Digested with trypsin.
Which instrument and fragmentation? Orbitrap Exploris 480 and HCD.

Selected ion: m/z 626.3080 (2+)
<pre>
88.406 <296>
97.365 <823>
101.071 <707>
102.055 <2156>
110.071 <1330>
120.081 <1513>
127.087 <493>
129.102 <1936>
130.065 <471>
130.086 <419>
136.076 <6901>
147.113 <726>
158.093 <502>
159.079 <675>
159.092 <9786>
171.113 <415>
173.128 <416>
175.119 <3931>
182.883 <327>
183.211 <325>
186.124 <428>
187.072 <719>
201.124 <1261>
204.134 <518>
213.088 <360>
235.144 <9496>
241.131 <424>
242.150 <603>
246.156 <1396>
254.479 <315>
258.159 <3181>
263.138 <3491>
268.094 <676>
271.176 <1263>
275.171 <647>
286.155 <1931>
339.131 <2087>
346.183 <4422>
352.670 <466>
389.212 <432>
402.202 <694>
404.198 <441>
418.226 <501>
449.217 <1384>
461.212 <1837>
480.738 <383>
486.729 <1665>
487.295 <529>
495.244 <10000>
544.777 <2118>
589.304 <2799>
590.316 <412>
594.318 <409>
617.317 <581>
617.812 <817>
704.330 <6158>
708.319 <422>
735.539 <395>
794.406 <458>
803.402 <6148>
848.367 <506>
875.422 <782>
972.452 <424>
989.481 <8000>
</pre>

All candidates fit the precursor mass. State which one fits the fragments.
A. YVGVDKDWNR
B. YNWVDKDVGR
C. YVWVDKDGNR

Pick C, YVWVDKDGNR. Tally of matched b and y ions: 5 for A, 3 for B and 13 for C.

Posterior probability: 99%
Assignments: y8++ = 495.244, Imm-W = 159.092, a2+ = 235.144, y8+ = 989.481, Imm-Y = 136.076, y6+ = 704.330, y7+ = 803.402, y3+ = 346.183, y1+ = 175.119, b2+ = 263.138, y5+ = 589.304, y9++ = 544.777, y5-H2O++ = 286.155, y4+ = 461.212, y8-NH3++ = 486.729, b3+ = 449.217, y7++ = 402.202, y1-NH3+ = 158.093, y6++ = 352.670, y8-NH3+ = 972.452